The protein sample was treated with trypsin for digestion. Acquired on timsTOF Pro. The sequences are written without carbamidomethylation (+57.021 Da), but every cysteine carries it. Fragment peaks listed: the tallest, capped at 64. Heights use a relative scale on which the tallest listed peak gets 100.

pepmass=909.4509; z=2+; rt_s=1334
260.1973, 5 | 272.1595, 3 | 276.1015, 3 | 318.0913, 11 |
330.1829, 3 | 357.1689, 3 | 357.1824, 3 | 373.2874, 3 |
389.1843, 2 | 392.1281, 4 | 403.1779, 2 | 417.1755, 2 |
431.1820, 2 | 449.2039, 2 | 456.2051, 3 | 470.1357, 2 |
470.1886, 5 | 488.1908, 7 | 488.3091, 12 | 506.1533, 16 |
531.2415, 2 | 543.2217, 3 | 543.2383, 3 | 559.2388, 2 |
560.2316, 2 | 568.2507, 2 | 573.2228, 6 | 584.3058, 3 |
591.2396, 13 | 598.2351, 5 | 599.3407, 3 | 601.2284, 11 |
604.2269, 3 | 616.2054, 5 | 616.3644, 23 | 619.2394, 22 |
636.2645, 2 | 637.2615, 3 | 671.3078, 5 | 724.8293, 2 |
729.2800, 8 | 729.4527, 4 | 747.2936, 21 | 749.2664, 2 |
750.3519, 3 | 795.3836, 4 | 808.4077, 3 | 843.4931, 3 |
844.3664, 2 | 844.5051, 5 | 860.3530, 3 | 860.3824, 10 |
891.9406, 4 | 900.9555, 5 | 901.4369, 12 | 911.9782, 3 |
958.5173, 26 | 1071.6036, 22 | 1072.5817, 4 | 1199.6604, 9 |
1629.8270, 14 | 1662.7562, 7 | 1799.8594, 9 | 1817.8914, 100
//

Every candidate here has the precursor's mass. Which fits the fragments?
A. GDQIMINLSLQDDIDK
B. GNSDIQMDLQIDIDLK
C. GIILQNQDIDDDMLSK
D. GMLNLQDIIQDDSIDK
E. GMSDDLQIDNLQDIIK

E, sequence GMSDDLQIDNLQDIIK.

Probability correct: 0.99
Annotation: 260.1973 = y2, 276.1015 = b3, 318.0913 = internal SDD, 373.2874 = y3, 488.3091 = y4, 506.1533 = b5, 591.2396 = a6, 599.3407 = y5-NH3, 601.2284 = b6-H2O, 616.3644 = y5, 619.2394 = b6, 729.2800 = b7-H2O, 729.4527 = y6, 747.2936 = b7, 843.4931 = y7, 860.3824 = b8, 958.5173 = y8, 1071.6036 = y9, 1199.6604 = y10, 1629.8270 = y14, 1817.8914 = precursor